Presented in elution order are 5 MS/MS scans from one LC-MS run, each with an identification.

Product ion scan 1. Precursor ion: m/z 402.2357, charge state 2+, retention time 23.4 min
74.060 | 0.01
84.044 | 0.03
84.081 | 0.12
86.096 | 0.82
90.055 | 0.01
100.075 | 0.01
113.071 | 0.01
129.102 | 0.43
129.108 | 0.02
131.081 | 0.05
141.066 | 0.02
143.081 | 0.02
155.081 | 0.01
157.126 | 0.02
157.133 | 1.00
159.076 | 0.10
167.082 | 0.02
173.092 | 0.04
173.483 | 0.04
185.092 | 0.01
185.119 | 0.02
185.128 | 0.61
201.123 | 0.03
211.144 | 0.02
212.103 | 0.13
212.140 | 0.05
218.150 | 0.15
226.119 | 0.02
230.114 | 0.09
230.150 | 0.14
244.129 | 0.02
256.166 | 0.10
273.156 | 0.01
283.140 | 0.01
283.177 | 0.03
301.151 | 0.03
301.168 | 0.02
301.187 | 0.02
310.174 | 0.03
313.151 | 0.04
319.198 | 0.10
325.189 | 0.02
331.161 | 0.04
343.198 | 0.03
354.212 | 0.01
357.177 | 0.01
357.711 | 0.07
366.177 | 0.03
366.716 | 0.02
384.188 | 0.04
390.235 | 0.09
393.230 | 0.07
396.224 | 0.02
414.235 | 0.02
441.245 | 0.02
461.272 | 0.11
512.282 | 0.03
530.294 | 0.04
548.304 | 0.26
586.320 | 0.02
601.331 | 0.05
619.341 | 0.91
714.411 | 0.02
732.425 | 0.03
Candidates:
* ALASAATKA (0.99)
PTMs: none | Protein's organism: Homo sapiens | Measured neutral mass: 802.457 Da
Marked peaks:
74.060 | 0.01 T immonium
84.044 | 0.03 ?
84.081 | 0.12 K-NH3 immonium
86.096 | 0.82 L/I immonium
90.055 | 0.01 y1
100.075 | 0.01 ?
113.071 | 0.01 ?
129.102 | 0.43 ?
129.108 | 0.02 ?
131.081 | 0.05 int(AS-CO)
141.066 | 0.02 int(AS-H2O)
143.081 | 0.02 int(AA)
155.081 | 0.01 int(AT-H2O)
157.126 | 0.02 ?
157.133 | 1.00 a2
159.076 | 0.10 int(AS)
167.082 | 0.02 ?
173.092 | 0.04 int(AT)
173.483 | 0.04 ?
185.092 | 0.01 ?
185.119 | 0.02 ?
185.128 | 0.61 b2
201.123 | 0.03 y2-NH3
211.144 | 0.02 ?
212.103 | 0.13 int(ASA-H2O)
212.140 | 0.05 int(TK-H2O)
218.150 | 0.15 y2
226.119 | 0.02 int(AAT-H2O)
230.114 | 0.09 int(ASA)
230.150 | 0.14 int(TK)
244.129 | 0.02 int(AAT)
256.166 | 0.10 b3
273.156 | 0.01 ?
283.140 | 0.01 ?
283.177 | 0.03 ?
301.151 | 0.03 int(ASAA)
301.168 | 0.02 y7-H2O(2+)
301.187 | 0.02 y3-H2O
310.174 | 0.03 y7(2+)
313.151 | 0.04 ?
319.198 | 0.10 y3
325.189 | 0.02 b4-H2O
331.161 | 0.04 int(SAAT)
343.198 | 0.03 b4
354.212 | 0.01 ?
357.177 | 0.01 ?
357.711 | 0.07 b8(2+)
366.177 | 0.03 ?
366.716 | 0.02 y8(2+)
384.188 | 0.04 ?
390.235 | 0.09 y4
393.230 | 0.07 parent-H2O(2+)
396.224 | 0.02 b5-H2O
414.235 | 0.02 b5
441.245 | 0.02 ?
461.272 | 0.11 y5
512.282 | 0.03 ?
530.294 | 0.04 y6-H2O
548.304 | 0.26 y6
586.320 | 0.02 b7
601.331 | 0.05 y7-H2O
619.341 | 0.91 y7
714.411 | 0.02 b8
732.425 | 0.03 y8

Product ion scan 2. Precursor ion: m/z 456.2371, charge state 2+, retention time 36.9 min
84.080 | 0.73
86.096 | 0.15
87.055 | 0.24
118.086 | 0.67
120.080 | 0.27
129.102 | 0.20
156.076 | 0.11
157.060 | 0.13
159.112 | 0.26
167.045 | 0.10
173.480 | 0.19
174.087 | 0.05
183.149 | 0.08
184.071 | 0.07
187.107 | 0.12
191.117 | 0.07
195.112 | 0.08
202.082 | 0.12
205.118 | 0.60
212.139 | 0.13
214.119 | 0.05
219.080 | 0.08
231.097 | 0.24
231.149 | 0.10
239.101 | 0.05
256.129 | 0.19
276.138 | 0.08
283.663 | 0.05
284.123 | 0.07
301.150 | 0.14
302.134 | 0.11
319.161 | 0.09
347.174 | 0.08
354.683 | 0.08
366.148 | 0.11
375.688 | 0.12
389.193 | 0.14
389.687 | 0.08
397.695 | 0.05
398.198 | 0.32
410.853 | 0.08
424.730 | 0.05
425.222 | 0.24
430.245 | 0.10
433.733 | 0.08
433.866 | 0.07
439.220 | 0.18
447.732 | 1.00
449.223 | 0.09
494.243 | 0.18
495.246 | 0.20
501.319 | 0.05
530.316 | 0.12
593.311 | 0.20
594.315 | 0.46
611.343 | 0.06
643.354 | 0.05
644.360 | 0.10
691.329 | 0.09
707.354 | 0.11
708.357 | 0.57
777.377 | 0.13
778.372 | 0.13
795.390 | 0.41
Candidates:
* KM(+15.99)AFVNSV (0.99)
PTMs: oxidation on M2 | Protein's organism: Homo sapiens | Measured neutral mass: 910.460 Da
Marked peaks:
84.080 | 0.73 K-NH3 immonium
86.096 | 0.15 ?
87.055 | 0.24 N immonium
118.086 | 0.67 y1
120.080 | 0.27 F immonium
129.102 | 0.20 ?
156.076 | 0.11 ?
157.060 | 0.13 ?
159.112 | 0.26 ?
167.045 | 0.10 ?
173.480 | 0.19 ?
174.087 | 0.05 ?
183.149 | 0.08 ?
184.071 | 0.07 ?
187.107 | 0.12 y2-H2O
191.117 | 0.07 ?
195.112 | 0.08 ?
202.082 | 0.12 ?
205.118 | 0.60 y2
212.139 | 0.13 b2-CH4SO
214.119 | 0.05 ?
219.080 | 0.08 ?
231.097 | 0.24 ?
231.149 | 0.10 ?
239.101 | 0.05 ?
256.129 | 0.19 ?
276.138 | 0.08 b2
283.663 | 0.05 ?
284.123 | 0.07 ?
301.150 | 0.14 y3-H2O
302.134 | 0.11 y3-NH3
319.161 | 0.09 y3
347.174 | 0.08 b3
354.683 | 0.08 ?
366.148 | 0.11 int(M(+15.99)AF)
375.688 | 0.12 ?
389.193 | 0.14 ?
389.687 | 0.08 ?
397.695 | 0.05 b7(2+)
398.198 | 0.32 ?
410.853 | 0.08 ?
424.730 | 0.05 ?
425.222 | 0.24 ?
430.245 | 0.10 b4-CH4SO
433.733 | 0.08 ?
433.866 | 0.07 ?
439.220 | 0.18 ?
447.732 | 1.00 ?
449.223 | 0.09 ?
494.243 | 0.18 b4
495.246 | 0.20 ?
501.319 | 0.05 ?
530.316 | 0.12 ?
593.311 | 0.20 b5
594.315 | 0.46 ?
611.343 | 0.06 ?
643.354 | 0.05 b6-CH4SO
644.360 | 0.10 ?
691.329 | 0.09 ?
707.354 | 0.11 b6
708.357 | 0.57 ?
777.377 | 0.13 ?
778.372 | 0.13 ?
795.390 | 0.41 ?

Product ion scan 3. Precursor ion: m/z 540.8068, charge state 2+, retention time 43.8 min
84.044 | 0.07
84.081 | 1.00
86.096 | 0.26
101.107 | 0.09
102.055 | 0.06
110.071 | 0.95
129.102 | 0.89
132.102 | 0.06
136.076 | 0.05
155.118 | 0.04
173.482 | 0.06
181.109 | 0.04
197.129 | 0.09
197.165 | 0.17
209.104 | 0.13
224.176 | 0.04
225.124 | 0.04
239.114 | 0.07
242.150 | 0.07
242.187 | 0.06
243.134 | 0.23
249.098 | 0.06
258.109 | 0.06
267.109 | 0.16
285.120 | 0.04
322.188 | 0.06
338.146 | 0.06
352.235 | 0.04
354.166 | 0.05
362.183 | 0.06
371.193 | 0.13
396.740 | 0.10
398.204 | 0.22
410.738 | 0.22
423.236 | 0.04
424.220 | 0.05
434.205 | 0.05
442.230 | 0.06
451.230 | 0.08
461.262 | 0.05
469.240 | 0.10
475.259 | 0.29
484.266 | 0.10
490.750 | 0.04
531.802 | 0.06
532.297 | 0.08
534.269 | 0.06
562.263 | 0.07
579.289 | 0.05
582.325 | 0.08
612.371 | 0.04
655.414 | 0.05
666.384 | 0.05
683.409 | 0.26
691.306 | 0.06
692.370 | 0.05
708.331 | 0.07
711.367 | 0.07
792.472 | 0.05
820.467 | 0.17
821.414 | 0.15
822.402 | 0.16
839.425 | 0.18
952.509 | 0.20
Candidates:
* KIQELAHEL (0.99)
PTMs: none | Protein's organism: Homo sapiens | Measured neutral mass: 1079.599 Da
Marked peaks:
84.044 | 0.07 E-H2O immonium
84.081 | 1.00 K-NH3 immonium
86.096 | 0.26 L/I immonium
101.107 | 0.09 a1
102.055 | 0.06 E immonium
110.071 | 0.95 H immonium
129.102 | 0.89 ?
132.102 | 0.06 y1
136.076 | 0.05 ?
155.118 | 0.04 ?
173.482 | 0.06 ?
181.109 | 0.04 int(AH-CO)
197.129 | 0.09 ?
197.165 | 0.17 ?
209.104 | 0.13 int(AH)
224.176 | 0.04 b2-H2O
225.124 | 0.04 ?
239.114 | 0.07 int(HE-CO)
242.150 | 0.07 int(IQ)
242.187 | 0.06 b2
243.134 | 0.23 y2-H2O
249.098 | 0.06 int(HE-H2O)
258.109 | 0.06 int(QE)
267.109 | 0.16 int(HE)
285.120 | 0.04 ?
322.188 | 0.06 int(LAH)
338.146 | 0.06 int(AHE)
352.235 | 0.04 b3-H2O
354.166 | 0.05 ?
362.183 | 0.06 ?
371.193 | 0.13 int(IQE)
396.740 | 0.10 ?
398.204 | 0.22 y3
410.738 | 0.22 b7(2+)
423.236 | 0.04 ?
424.220 | 0.05 ?
434.205 | 0.05 ?
442.230 | 0.06 int(QELA)
451.230 | 0.08 y4-H2O
461.262 | 0.05 ?
469.240 | 0.10 y4
475.259 | 0.29 b8(2+)
484.266 | 0.10 ?
490.750 | 0.04 ?
531.802 | 0.06 parent-H2O(2+)
532.297 | 0.08 parent-NH3(2+)
534.269 | 0.06 ?
562.263 | 0.07 ?
579.289 | 0.05 ?
582.325 | 0.08 y5
612.371 | 0.04 b5
655.414 | 0.05 a6
666.384 | 0.05 b6-NH3
683.409 | 0.26 b6
691.306 | 0.06 ?
692.370 | 0.05 ?
708.331 | 0.07 ?
711.367 | 0.07 y6
792.472 | 0.05 a7
820.467 | 0.17 b7
821.414 | 0.15 y7-H2O
822.402 | 0.16 y7-NH3
839.425 | 0.18 y7
952.509 | 0.20 y8

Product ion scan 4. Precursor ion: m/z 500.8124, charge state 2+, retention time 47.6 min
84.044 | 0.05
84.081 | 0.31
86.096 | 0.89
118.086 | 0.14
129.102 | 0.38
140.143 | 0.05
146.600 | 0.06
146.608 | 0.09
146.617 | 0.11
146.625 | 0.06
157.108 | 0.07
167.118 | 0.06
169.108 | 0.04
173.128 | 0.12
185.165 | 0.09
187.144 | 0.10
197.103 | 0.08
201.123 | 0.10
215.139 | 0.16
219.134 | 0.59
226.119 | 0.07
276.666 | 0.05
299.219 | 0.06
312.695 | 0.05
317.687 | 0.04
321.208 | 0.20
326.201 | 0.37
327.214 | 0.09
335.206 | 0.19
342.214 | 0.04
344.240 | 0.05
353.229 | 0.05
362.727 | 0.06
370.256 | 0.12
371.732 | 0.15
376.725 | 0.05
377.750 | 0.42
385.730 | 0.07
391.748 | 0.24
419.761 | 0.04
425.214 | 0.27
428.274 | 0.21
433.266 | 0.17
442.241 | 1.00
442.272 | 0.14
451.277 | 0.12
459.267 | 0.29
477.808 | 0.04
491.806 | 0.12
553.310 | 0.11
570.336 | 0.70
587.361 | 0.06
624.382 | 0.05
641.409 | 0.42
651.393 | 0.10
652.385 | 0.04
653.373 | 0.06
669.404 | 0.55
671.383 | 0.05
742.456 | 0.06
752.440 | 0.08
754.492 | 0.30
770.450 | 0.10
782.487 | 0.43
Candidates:
* RGLDKVITV (0.99)
PTMs: none | Protein's organism: Homo sapiens | Measured neutral mass: 999.610 Da
Marked peaks:
84.044 | 0.05 ?
84.081 | 0.31 K-NH3 immonium
86.096 | 0.89 L/I immonium
118.086 | 0.14 y1
129.102 | 0.38 ?
140.143 | 0.05 ?
146.600 | 0.06 ?
146.608 | 0.09 ?
146.617 | 0.11 ?
146.625 | 0.06 ?
157.108 | 0.07 ?
167.118 | 0.06 ?
169.108 | 0.04 ?
173.128 | 0.12 ?
185.165 | 0.09 ?
187.144 | 0.10 int(IT-CO)
197.103 | 0.08 b2-NH3
201.123 | 0.10 y2-H2O
215.139 | 0.16 int(IT)
219.134 | 0.59 y2
226.119 | 0.07 ?
276.666 | 0.05 b5-H2O(2+)
299.219 | 0.06 a3
312.695 | 0.05 ?
317.687 | 0.04 ?
321.208 | 0.20 ?
326.201 | 0.37 b6-H2O(2+)
327.214 | 0.09 b3
335.206 | 0.19 b6(2+)
342.214 | 0.04 ?
344.240 | 0.05 ?
353.229 | 0.05 ?
362.727 | 0.06 ?
370.256 | 0.12 ?
371.732 | 0.15 ?
376.725 | 0.05 ?
377.750 | 0.42 ?
385.730 | 0.07 ?
391.748 | 0.24 b7(2+)
419.761 | 0.04 ?
425.214 | 0.27 b4-NH3
428.274 | 0.21 ?
433.266 | 0.17 b8-H2O(2+)
442.241 | 1.00 b4
442.272 | 0.14 b8(2+)
451.277 | 0.12 ?
459.267 | 0.29 ?
477.808 | 0.04 ?
491.806 | 0.12 parent-H2O(2+)
553.310 | 0.11 b5-NH3
570.336 | 0.70 b5
587.361 | 0.06 ?
624.382 | 0.05 ?
641.409 | 0.42 a6
651.393 | 0.10 b6-H2O
652.385 | 0.04 ?
653.373 | 0.06 ?
669.404 | 0.55 b6
671.383 | 0.05 ?
742.456 | 0.06 ?
752.440 | 0.08 ?
754.492 | 0.30 a7
770.450 | 0.10 ?
782.487 | 0.43 b7

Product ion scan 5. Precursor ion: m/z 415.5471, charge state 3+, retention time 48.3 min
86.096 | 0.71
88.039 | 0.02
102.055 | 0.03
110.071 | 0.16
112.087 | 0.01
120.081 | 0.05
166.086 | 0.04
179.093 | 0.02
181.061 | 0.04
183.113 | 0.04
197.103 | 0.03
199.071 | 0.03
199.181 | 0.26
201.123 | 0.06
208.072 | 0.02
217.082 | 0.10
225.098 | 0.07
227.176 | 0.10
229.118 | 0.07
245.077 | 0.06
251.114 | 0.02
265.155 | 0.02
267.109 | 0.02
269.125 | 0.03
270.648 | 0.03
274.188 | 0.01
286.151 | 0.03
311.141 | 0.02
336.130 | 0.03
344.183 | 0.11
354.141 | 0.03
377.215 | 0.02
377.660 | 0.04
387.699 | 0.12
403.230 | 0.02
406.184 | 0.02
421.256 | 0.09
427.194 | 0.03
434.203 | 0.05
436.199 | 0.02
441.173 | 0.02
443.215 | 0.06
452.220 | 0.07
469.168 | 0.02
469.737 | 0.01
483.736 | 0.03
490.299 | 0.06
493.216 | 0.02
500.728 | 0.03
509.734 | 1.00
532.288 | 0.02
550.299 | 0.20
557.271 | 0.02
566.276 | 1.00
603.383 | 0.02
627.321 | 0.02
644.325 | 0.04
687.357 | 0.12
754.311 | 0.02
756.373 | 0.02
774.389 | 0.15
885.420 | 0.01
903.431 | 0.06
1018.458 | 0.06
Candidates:
* ILDESHERVF (0.99)
PTMs: none | Protein's organism: Homo sapiens | Measured neutral mass: 1243.619 Da
Marked peaks:
86.096 | 0.71 L/I immonium
88.039 | 0.02 D immonium
102.055 | 0.03 E immonium
110.071 | 0.16 H immonium
112.087 | 0.01 R-NH3 immonium
120.081 | 0.05 F immonium
166.086 | 0.04 y1
179.093 | 0.02 ?
181.061 | 0.04 ?
183.113 | 0.04 ?
197.103 | 0.03 int(SH-CO)
199.071 | 0.03 int(ES-H2O)
199.181 | 0.26 a2
201.123 | 0.06 int(LD-CO)
208.072 | 0.02 ?
217.082 | 0.10 int(ES)
225.098 | 0.07 int(SH)
227.176 | 0.10 b2
229.118 | 0.07 int(LD)
245.077 | 0.06 int(DE)
251.114 | 0.02 ?
265.155 | 0.02 y2
267.109 | 0.02 int(HE)
269.125 | 0.03 ?
270.648 | 0.03 ?
274.188 | 0.01 ?
286.151 | 0.03 int(ER)
311.141 | 0.02 ?
336.130 | 0.03 int(ESH-H2O)
344.183 | 0.11 y5(2+)
354.141 | 0.03 int(ESH)
377.215 | 0.02 ?
377.660 | 0.04 ?
387.699 | 0.12 y6(2+)
403.230 | 0.02 ?
406.184 | 0.02 ?
421.256 | 0.09 y3
427.194 | 0.03 ?
434.203 | 0.05 ?
436.199 | 0.02 ?
441.173 | 0.02 ?
443.215 | 0.06 y7-H2O(2+)
452.220 | 0.07 y7(2+)
469.168 | 0.02 int(DESH)
469.737 | 0.01 ?
483.736 | 0.03 ?
490.299 | 0.06 ?
493.216 | 0.02 ?
500.728 | 0.03 y8-H2O(2+)
509.734 | 1.00 y8(2+)
532.288 | 0.02 y4-H2O
550.299 | 0.20 y4
557.271 | 0.02 y9-H2O(2+)
566.276 | 1.00 y9(2+)
603.383 | 0.02 ?
627.321 | 0.02 ?
644.325 | 0.04 ?
687.357 | 0.12 y5
754.311 | 0.02 ?
756.373 | 0.02 y6-H2O
774.389 | 0.15 y6
885.420 | 0.01 y7-H2O
903.431 | 0.06 y7
1018.458 | 0.06 y8

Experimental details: Biological source: Homo sapiens. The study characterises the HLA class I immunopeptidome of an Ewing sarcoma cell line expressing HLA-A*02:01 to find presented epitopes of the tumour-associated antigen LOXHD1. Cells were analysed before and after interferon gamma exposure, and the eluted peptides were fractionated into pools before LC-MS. Conditions of this sample: run type: fraction series; strain: SK-N-MC expressing HLA-A*02:01; material: cells; health: Ewing sarcoma; treatment: interferon gamma; dose: 100 IU/mL; time: 24 h; extract: HLA class I peptides (bb7.2 immunoprecipitation); fraction: 8. These are peptides measured without any protease digest. Note that the data were acquired on Orbitrap Fusion with HCD fragmentation.